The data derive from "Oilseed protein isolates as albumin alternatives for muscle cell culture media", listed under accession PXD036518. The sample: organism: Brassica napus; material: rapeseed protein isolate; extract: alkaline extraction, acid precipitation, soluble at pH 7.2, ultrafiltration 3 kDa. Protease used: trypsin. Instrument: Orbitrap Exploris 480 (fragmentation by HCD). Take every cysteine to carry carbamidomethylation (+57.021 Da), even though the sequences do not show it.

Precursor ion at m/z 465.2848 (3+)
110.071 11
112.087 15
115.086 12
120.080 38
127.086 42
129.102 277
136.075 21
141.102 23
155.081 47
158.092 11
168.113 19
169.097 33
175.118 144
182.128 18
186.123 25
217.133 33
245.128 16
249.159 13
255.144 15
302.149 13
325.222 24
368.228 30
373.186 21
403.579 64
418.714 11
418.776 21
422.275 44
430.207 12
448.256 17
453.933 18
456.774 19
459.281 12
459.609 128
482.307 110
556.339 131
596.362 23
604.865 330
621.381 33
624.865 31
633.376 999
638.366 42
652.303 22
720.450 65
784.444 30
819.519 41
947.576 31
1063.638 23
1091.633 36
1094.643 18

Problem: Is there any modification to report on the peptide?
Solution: Negative.

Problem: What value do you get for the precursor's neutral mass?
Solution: 1392.833 Da; that is (m/z − 1.00728) times 3.

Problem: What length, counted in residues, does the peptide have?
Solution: It contains 12 residues.

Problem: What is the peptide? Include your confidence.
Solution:
1. KGPFQVVRPPLR (near certain, 99%)

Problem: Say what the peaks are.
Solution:
y1 +R 175.118
y4 +PPL 482.307
y7^2+ +VVR 418.776
y9^2+ +FQ 556.339
y10^2+ +P 604.865
y10^3+ 403.579
y11^2+ +G 633.376
b2 +KG 186.123
b8^2+ 456.774
y1-NH3 158.092
y3-NH3 368.228
y5-NH3 621.381
y6-NH3 720.450
y7-NH3 819.519
y8-NH3 947.576
y9-NH3 1094.643
y11-NH3^2+ 624.865
b2-H2O 168.113
b2-NH3 169.097
b8-NH3^2+ 448.256
parent-H2O^3+ 459.281
parent-NH3^3+ 459.609
internal GP-CO 127.086
internal GP 155.081
internal PF-CO 217.133
internal PF 245.128
internal GPF 302.149
internal PFQ 373.186
internal GPFQ 430.207
immonium R-NH3 112.087
immonium F 120.080